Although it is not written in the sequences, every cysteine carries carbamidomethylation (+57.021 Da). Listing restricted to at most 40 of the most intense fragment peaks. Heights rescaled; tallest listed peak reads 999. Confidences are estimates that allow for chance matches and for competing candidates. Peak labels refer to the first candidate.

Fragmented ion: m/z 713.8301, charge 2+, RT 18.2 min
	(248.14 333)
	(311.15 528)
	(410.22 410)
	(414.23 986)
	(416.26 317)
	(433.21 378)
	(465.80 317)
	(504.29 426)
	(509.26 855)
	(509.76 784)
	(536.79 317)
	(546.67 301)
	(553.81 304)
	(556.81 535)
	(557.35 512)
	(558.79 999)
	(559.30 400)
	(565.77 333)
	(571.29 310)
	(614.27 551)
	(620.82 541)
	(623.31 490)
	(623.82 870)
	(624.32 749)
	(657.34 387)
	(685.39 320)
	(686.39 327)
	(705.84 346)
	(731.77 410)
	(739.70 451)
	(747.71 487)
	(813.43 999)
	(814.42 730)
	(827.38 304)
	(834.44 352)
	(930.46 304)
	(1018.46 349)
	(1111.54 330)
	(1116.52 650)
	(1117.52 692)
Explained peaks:
311.15  y2+ +EY
410.22  y3+ +V
557.35  y4+ +M(+15.99)
614.27  y5+ +G
571.29  y10++
620.82  y11++ +V
414.23  b4+
657.34  b6+ +KD
813.43  b8+ +GV
1116.52  b11+ +GM(+15.99)V
Candidate sequences:
- ADVQKDGVGM(+15.99)VEY (firm)
Elemental formula: C60H95N15O23S
Precursor error: +0.7 ppm
Share of listed intensity explained: 29%
Backbone bonds with an ion: 8 of 12
Species: Homo sapiens
Neutral mass: 1425.646 Da
Order taken from the database: A1-D2, K5-D6, G7-V8, E12-Y13

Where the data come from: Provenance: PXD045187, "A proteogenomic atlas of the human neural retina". The biological source of the sample is Homo sapiens. Experimental condition: material: neural retina; clinical group: healthy (no visual impairment). Proteolysis was carried out with chymotrypsin. Measurements were performed with timsTOF Pro 2 as the instrument. MS2 resolution: low (0.5 m/z tolerance).